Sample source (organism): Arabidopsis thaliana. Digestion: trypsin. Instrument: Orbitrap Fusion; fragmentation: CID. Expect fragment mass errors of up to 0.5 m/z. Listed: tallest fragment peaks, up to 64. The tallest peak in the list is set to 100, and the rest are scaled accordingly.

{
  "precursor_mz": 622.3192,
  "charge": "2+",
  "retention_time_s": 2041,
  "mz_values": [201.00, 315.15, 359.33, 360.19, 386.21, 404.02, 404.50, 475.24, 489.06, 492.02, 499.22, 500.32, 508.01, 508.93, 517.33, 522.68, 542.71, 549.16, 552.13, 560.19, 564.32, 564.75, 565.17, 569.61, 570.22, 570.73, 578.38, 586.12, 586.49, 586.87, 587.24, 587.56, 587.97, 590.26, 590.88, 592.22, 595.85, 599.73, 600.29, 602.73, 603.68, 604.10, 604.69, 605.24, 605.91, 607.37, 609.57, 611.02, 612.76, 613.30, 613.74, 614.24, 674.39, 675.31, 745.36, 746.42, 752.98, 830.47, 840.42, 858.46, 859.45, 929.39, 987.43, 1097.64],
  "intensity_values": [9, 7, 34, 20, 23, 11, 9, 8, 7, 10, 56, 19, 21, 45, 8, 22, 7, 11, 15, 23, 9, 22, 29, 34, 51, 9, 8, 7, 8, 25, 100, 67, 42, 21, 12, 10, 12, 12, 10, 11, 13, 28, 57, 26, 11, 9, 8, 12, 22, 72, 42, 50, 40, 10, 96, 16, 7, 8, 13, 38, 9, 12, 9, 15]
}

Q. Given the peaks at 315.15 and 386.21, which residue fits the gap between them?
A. The spacing comes out at 71.06. That corresponds to alanine (A), residue mass 71.04.

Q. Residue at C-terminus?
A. K, that is, lysine.

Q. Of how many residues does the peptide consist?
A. The peptide is 14 residues long.

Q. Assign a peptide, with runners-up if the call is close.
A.
#1 GGEAAIANGVDAAK [0.99]

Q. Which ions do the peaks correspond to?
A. 745.36 y8 | 613.30 precursor-H2O++ | 499.22 b6 | 570.22 b7 | 674.39 y7 | 858.46 y9 | 386.21 b5 | 560.19 y6 | 500.32 b6 isotope | 746.42 y8 isotope | 552.13 b7-H2O | 1097.64 b13 | 840.42 b10 | 929.39 y10 | 404.02 y4 | 675.31 y7 isotope | 201.00 y2-NH3 | 859.45 y9 isotope | 315.15 b4